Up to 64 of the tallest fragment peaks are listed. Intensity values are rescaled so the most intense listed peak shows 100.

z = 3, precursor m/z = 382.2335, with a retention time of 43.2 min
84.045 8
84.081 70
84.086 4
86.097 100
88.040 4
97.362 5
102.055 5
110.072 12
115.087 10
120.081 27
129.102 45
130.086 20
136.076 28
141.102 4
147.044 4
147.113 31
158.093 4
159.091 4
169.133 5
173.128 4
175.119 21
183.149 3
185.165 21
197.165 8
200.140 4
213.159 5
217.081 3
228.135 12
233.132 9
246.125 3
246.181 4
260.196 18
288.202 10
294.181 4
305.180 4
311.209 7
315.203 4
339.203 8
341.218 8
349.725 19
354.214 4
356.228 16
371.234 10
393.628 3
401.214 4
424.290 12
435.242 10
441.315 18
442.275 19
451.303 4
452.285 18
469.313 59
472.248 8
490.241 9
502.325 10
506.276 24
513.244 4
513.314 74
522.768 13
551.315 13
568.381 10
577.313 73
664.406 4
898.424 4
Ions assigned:
175.12 y_1+ +R
288.20 y_2+ +I
435.24 y_3+ +M(ox)
506.28 y_4+ +A
577.31 y_5+ +A
356.23 b_3+ +KLN
469.31 b_4+ +L
568.38 b_5+ +V
158.09 y_1-NH3+
442.28 y_4-CH4SO+
513.31 y_5-CH4SO+
339.20 b_3-NH3+
451.30 b_4-H2O+
452.29 b_4-NH3+
311.21 b_6-H2O++
441.32 a_4+
341.22 LNL internal
84.08 immonium K-NH3
86.10 immonium L/I
Peptide matches:
* KLNLVAAM(ox)IR, 0.99
Modifications: oxidation on M8; Calculated mass: 1143.6798 Da; Bonds covered: 7 of 9; Taxon: Paracoccus denitrificans; Peptide ends: one end was not made by the enzyme

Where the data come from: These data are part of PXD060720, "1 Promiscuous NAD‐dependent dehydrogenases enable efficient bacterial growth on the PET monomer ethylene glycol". The sample was sourced from Paracoccus denitrificans SD1. The sample: material: cells. Peptides were produced with trypsin as the protease. Instrument used: Orbitrap Exploris 480. Fragmentation used: HCD.